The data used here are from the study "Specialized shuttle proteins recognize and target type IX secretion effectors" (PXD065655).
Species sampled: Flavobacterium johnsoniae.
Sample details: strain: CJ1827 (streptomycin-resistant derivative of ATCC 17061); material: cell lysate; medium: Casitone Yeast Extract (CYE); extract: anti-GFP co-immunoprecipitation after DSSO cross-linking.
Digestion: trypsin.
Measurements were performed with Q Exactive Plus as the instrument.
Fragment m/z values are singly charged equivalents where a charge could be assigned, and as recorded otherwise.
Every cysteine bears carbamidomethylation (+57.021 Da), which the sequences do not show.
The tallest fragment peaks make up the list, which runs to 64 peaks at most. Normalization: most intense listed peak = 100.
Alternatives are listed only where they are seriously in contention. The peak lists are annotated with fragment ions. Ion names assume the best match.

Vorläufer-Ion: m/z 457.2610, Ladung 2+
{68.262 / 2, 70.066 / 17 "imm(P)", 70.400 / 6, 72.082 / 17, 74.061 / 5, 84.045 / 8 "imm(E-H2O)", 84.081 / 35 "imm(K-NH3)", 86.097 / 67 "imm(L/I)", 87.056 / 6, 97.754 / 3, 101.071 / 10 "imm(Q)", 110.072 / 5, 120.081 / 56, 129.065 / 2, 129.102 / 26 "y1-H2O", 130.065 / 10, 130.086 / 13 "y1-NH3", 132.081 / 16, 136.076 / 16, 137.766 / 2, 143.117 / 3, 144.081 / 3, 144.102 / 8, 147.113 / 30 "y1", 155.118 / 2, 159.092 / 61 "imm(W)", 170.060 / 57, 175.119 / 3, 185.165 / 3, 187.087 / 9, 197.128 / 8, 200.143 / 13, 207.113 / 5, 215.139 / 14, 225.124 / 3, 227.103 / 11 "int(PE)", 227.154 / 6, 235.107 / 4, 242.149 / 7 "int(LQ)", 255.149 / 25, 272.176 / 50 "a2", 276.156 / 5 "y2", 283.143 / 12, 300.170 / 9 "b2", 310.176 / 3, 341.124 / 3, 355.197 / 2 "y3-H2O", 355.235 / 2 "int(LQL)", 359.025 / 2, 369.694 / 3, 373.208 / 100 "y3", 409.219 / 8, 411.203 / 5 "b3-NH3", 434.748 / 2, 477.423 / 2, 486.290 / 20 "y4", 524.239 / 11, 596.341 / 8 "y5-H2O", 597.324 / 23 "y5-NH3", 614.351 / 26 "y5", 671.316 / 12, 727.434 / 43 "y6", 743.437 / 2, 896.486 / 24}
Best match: WLQLPEK
Est. probability: 99%
Other possibilities: nothing close
Precursor mass error: +0.6 ppm
Bonds covered: 6 of 6
Precursor neutral mass: 912.507 Da